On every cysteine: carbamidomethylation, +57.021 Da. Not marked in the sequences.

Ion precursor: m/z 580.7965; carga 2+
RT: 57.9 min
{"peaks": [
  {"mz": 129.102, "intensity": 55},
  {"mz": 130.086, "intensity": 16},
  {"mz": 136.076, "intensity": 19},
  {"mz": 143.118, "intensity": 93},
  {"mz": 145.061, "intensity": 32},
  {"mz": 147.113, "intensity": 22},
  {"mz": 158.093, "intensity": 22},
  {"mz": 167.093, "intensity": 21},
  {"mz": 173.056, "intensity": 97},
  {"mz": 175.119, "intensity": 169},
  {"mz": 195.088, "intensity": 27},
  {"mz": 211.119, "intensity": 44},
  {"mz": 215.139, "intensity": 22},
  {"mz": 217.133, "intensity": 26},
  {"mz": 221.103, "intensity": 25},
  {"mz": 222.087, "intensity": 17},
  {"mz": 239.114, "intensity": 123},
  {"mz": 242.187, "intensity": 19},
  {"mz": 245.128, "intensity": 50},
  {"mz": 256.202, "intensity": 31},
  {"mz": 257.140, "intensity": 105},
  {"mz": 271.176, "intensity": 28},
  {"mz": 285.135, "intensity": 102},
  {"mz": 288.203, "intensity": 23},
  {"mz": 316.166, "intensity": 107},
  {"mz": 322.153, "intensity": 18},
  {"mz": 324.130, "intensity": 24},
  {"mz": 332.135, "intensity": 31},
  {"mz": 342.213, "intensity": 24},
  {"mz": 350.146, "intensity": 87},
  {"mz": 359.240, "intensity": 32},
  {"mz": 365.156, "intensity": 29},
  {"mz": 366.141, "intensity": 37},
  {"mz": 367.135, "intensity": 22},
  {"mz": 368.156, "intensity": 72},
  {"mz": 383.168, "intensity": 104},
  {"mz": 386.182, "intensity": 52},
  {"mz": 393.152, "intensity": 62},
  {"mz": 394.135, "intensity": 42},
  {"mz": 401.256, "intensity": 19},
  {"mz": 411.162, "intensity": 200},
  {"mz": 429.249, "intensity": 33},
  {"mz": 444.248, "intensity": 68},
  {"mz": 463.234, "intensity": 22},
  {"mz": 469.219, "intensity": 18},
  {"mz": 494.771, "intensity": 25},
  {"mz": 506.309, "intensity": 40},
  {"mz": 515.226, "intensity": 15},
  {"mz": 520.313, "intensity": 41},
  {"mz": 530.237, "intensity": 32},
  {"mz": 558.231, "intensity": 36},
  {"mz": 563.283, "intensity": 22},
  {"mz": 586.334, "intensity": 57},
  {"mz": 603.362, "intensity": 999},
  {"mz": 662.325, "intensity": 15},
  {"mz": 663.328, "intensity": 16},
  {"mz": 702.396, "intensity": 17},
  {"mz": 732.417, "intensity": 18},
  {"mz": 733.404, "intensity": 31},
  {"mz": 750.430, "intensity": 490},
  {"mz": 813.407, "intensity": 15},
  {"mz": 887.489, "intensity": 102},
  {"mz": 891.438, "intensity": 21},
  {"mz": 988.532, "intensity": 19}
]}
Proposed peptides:
- (carb)-ETHFPFAIR | secure
Mods: carbamylation on the N-terminus | Chemical formula: C54H77N15O14 | Mass error: +0.9 ppm | Share of listed intensity explained: 79% | Cleavages seen: 8 of 8 | Organism: Homo sapiens | Order not shown by the fragments: none
Peak identities: 175.119 is y1, 288.203 is y2, 359.240 is y3, 506.309 is y4, 603.362 is y5, 750.430 is y6, 887.489 is y7, 444.248 is y7^2, 988.532 is y8, 494.771 is y8^2, 173.056 is b1, 411.162 is b3, 558.231 is b4, 158.093 is y1-NH3, 271.176 is y2-NH3, 342.213 is y3-NH3, 586.334 is y5-NH3, 733.404 is y6-NH3, 393.152 is b3-H2O, 145.061 is a1, 383.168 is a3, 530.237 is a4, 211.119 is int(TH-CO), 217.133 is int(FP-CO), 221.103 is int(TH-H2O), 239.114 is int(TH), 245.128 is int(FP), 257.140 is int(HF-CO), 285.135 is int(HF), 316.166 is int(PFA), 386.182 is int(THF), 429.249 is int(PFAI), 463.234 is int(FPFA)

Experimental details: The sample was prepared from Homo sapiens. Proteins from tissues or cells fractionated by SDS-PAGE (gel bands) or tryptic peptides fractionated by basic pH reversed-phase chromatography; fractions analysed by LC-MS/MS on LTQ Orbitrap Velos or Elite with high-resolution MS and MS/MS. Enzymatic digestion was performed using trypsin. Fragmentation type: HCD.